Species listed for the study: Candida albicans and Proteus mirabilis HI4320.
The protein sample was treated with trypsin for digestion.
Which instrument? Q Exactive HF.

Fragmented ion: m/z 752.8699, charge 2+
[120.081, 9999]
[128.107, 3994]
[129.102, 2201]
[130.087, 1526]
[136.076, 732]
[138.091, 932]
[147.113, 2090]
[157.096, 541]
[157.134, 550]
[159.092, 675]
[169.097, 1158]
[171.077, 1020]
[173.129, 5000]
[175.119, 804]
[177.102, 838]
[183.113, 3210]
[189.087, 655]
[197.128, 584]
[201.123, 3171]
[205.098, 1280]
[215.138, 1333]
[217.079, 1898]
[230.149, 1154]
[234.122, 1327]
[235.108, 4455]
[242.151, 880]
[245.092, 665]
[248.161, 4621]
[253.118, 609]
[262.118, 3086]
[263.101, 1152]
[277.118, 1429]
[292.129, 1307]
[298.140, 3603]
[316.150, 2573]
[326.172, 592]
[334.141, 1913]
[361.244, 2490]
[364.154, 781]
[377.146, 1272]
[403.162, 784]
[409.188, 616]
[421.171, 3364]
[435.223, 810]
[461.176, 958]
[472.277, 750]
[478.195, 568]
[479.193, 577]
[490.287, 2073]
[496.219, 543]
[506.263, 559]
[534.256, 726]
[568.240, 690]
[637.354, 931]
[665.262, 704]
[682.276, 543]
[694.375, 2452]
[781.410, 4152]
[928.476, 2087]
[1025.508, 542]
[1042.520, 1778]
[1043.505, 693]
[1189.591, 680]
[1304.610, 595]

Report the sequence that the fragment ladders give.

Given a precursor m/z of 752.8699 and a charge of 2+, the neutral mass equals 1503.725 Da.

In the y series, reading runs from the C-terminus and begins at water plus a proton (19.018):
y1 147.113: +128.095 = K
y2 248.161: +101.048 = T
y3 361.244: +113.083 = L/I
y4 490.287: +129.043 = E
y5 637.354: +147.067 = F
y6 694.375: +57.021 = G
y7 781.410: +87.035 = S
y8 928.476: +147.066 = F
y9 1042.520: +114.044 = N
y10 1189.591: +147.071 = F
y11 1304.610: +115.019 = D
Difference between MH+ and the last y ion: 200.12 = a gap that could be L/I + S, or T + V

b series | from N-terminus | start H+ (1.007):
b2 201.123: +200.116 = a gap that could be L/I + S, or T + V
b3 316.150: +115.027 = D

Combined: (200.116 Da)DFNFSGFELTK. These steps give only the mass of each gap. Each L may be isoleucine.

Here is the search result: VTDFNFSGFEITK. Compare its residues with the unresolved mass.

200.116 = VT (calculated 200.116)
Total: 1503.725 Da calculated, 1503.725 Da from the precursor.

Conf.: 99%
Peak identities:
  120.081 F immonium
  173.129 a2
  248.161 y2
  235.108 int FS
  781.410 y7
  298.140 b3-H2O
  421.171 int SGFE
  183.113 b2-H2O
  201.123 b2
  262.118 int FN
  316.150 b3
  361.244 y3
  694.375 y6
  129.102 y1-H2O
  147.113 y1
  928.476 y8
  490.287 y4
  334.141 int GFE
  1042.520 y9
  130.087 y1-NH3
  277.118 int FE
  215.138 int IT
  234.122 int FN-CO
  292.129 int FSG
  205.098 int GF
  377.146 int DFN
  230.149 y2-H2O
  263.101 int DF
  637.354 y5
  177.102 int GF-CO
  472.277 y4-H2O
  1189.591 y10
  409.188 int FNF
  1304.610 y11
  197.128 int IT-H2O
  478.195 int TDFN
  496.219 int FNFS